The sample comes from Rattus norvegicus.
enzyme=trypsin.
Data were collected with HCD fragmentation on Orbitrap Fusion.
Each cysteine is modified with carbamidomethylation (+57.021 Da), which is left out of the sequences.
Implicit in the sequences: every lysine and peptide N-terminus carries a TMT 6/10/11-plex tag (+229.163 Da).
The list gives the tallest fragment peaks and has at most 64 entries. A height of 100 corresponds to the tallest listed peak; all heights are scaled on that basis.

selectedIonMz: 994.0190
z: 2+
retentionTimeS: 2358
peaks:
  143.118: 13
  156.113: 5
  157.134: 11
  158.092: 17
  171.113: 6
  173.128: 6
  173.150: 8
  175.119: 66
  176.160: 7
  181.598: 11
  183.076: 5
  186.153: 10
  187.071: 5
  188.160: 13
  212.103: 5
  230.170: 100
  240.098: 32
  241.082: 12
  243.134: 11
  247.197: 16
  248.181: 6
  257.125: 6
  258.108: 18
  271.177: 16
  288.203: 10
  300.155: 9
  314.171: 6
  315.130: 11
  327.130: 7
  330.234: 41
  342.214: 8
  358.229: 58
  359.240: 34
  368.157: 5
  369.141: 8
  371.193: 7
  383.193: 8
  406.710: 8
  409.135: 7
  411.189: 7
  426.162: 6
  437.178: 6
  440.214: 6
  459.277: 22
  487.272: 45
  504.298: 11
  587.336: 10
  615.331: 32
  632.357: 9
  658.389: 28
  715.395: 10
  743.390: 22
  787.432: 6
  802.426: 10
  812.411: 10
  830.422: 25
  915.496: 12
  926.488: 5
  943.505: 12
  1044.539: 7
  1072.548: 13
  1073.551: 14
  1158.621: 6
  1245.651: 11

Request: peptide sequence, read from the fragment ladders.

For the precursor at m/z 994.0190 in charge state 2+, the neutral mass is 1986.023 Da.

y series (read from the C-terminus; start 19.018, water plus a proton):
y1 175.119: +156.101 = R
y2 288.203: +113.084 = L/I
y3 359.240: +71.037 = A
y? 658.389: +299.149 = a gap, perhaps L/I + W
y? 787.432: +129.043 = E
y? 915.496: +128.064 = Q
y? 1044.539: +129.043 = E
Between the last y ion and the whole peptide (MH+): 942.49 = an unread stretch

The b ions, taken from the N-terminus, build up from a proton (1.007):
b1 358.229: +357.222 = Q with the terminal +229.16
b2 487.272: +129.043 = E
b3 615.331: +128.059 = Q
b4 743.390: +128.059 = Q
b5 830.422: +87.032 = S
b6 943.505: +113.083 = L/I
b7 1072.548: +129.043 = E

Result: QEQQSLEQE<299.149>ALR, incomplete where a mass is shown. L = Leu or Ile.

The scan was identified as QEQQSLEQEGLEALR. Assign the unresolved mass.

GLE weighs 299.148, for the gap of 299.149.
Its calculated mass is 1986.022 Da, and the precursor gives 1986.023.

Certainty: 0.99
Fragment matches: 175.119 is y1, 288.203 is y2, 359.240 is y3, 658.389 is y6, 787.432 is y7, 915.496 is y8, 1044.539 is y9, 358.229 is b1, 487.272 is b2, 615.331 is b3, 743.390 is b4, 830.422 is b5, 943.505 is b6, 1072.548 is b7, 158.092 is y1-NH3, 271.177 is y2-NH3, 342.214 is y3-NH3, 812.411 is b5-H2O, 926.488 is b6-NH3, 330.234 is a1, 459.277 is a2, 587.336 is a3, 715.395 is a4, 802.426 is a5, 143.118 is int GL-CO, 171.113 is int GL, 187.071 is int EG, 240.098 is int EQ-H2O, 243.134 is int LE, 257.125 is int QQ, 258.108 is int EQ, 300.155 is int EGL, 314.171 is int LEA, 315.130 is int QEG, 371.193 is int LEQ, 230.170 is intact tag, 1073.551 is b7 isotope